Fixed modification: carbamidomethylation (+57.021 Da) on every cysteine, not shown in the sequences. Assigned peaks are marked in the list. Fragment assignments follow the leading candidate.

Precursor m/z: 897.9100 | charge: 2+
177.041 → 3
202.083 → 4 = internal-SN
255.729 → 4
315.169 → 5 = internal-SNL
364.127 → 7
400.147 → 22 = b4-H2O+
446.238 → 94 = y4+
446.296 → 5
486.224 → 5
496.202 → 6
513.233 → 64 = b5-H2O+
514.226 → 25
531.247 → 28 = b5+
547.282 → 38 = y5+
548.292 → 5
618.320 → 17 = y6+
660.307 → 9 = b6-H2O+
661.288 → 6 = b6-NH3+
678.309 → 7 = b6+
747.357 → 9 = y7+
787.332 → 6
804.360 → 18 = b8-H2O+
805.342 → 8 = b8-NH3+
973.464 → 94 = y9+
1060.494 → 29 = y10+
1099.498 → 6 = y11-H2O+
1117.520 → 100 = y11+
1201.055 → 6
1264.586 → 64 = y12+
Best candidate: ESSNLFGSPEEATPSSR
Confidence: 99%
Not ruled out: n/a
Mods: none
Calculated monoisotopic mass: 1793.8068 Da
Mass error: -0.7 ppm
From protein: Jupiter microtubule associated homolog 2 (JPT2, Q9H910)
Residues: 23-39
Precursor neutral mass: 1793.805 Da

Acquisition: Source species: Homo sapiens. Fragmentation used: HCD.